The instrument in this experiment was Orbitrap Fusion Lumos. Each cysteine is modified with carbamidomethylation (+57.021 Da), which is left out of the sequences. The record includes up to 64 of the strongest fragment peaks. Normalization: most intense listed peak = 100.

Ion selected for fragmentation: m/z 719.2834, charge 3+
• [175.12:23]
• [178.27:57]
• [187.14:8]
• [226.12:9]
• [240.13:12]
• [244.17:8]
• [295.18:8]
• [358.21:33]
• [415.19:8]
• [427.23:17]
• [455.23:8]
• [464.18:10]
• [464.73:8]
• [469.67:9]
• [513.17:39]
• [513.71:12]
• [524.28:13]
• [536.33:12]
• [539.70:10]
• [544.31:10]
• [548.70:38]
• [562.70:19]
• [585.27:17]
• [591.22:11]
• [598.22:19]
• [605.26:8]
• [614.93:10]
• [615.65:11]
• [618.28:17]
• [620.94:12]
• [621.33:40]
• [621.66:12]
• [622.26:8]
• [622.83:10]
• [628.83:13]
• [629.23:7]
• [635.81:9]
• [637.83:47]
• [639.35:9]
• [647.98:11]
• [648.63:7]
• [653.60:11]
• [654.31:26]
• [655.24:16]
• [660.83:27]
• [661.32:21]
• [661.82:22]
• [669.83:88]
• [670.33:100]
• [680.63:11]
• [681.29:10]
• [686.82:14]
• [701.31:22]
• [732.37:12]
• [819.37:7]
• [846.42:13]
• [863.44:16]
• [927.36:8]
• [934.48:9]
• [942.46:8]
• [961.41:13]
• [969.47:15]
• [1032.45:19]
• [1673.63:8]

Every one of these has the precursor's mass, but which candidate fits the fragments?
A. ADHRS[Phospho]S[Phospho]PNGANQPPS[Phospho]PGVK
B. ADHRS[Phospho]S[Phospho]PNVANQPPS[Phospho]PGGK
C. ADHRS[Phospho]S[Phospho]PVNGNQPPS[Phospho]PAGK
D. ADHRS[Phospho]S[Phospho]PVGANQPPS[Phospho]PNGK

B = ADHRS[Phospho]S[Phospho]PNVANQPPS[Phospho]PGGK. Count the b and y ions that match: 2 for A, 8 for B, 3 for C and 0 for D.

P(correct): 99%
Ions assigned:
358.21,y4
622.26,y6 +PS[Phospho]
961.41,y9 +NQP
1032.45,y10 +A
513.17,b8++
562.70,b9++ +V
598.22,b10++ +A
655.24,b11++ +N
427.23,y5-H3PO4
524.28,y6-H3PO4
621.33,y7-H3PO4
701.31,y7-H2O
415.19,y8-H2O++
863.44,y9-H3PO4
934.48,y10-H3PO4
622.83,y13-H3PO4++
464.18,b8-H3PO4++
513.71,b9-H3PO4++